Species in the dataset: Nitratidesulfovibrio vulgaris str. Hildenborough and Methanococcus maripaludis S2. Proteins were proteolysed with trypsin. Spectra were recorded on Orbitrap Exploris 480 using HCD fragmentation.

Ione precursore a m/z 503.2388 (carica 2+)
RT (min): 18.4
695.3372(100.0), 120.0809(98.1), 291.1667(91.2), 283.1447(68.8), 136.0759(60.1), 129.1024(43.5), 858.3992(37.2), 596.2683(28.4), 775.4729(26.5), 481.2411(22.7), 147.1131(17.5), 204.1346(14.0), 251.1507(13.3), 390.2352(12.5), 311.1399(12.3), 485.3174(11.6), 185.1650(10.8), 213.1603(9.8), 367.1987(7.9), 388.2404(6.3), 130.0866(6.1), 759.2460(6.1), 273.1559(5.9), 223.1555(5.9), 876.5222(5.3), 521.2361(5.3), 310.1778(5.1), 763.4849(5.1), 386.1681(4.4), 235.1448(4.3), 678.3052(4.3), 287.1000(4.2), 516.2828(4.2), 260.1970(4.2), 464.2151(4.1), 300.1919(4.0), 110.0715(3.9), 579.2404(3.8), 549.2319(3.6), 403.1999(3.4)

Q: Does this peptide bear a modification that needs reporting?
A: No, none.

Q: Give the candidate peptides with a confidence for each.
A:
- FYVDNGYK (prob. 99%)

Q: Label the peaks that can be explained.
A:
F immonium: 120.0809
y1-18: 129.1024
y1-17: 130.0866
Y immonium: 136.0759
y1: 147.1131
a2: 283.1447
int DNG: 287.1000
y2: 310.1778
b2: 311.1399
y3: 367.1987
int VDNG: 386.1681
y4-17: 464.2151
y4: 481.2411
y5-17: 579.2404
y5: 596.2683
y6-17: 678.3052
y6: 695.3372
y7: 858.3992

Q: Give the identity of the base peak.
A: m/z 695.3372 = y6; the last 6 residues (VDNGYK), charge 1+.

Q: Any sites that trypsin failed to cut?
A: Count: 0.

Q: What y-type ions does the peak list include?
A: y1, y2, y3, y4, y5, y6 and y7.

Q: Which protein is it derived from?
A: Glutamyl-tRNA(Gln) amidotransferase subunit D (gatD, P61400, Methanococcus maripaludis), residues 307 to 314.